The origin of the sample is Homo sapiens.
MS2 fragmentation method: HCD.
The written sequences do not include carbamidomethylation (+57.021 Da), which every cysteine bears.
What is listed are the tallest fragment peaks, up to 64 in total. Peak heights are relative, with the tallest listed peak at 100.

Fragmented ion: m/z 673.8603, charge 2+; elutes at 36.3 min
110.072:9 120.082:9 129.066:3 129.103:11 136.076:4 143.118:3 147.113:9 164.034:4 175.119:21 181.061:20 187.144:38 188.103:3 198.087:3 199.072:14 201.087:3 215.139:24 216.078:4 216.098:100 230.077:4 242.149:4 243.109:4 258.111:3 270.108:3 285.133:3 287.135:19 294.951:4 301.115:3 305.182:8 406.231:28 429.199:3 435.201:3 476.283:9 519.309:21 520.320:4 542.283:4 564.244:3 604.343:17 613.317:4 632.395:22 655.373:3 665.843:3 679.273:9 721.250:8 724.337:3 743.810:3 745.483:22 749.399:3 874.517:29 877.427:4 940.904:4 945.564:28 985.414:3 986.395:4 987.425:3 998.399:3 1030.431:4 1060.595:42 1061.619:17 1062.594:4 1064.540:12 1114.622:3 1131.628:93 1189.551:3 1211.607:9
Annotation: 147.113 (y1 +K); 305.182 (y3 +SA); 406.231 (y4 +T); 519.309 (y5 +L); 632.395 (y6 +L); 745.483 (y7 +L); 945.564 (y9 +AE); 1060.595 (y10 +D); 1131.628 (y11 +A); 216.098 (b2 +SQ); 287.135 (b3 +A); 129.103 (y1-H2O); 198.087 (b2-H2O); 199.072 (b2-NH3); 270.108 (b3-NH3); 188.103 (a2); 187.144 (int LT-CO); 201.087 (int AE); 215.139 (int LT); 258.111 (int ADA); 429.199 (int DAEL)
Sequence: SQADAELLLTSAK
Certainty: 99%
Modified residues: none | Molecular formula: C57H99N15O22 | Monoisotopic mass: 1345.7089 Da | Precursor error: -2.1 ppm | Matched intensity: 64% | Bond coverage: 9 of 12 | From protein: Protein transport protein Sec31B (SEC31B, Q9NQW1) | Protein positions: 269-281 | Neutral mass: 1345.706 Da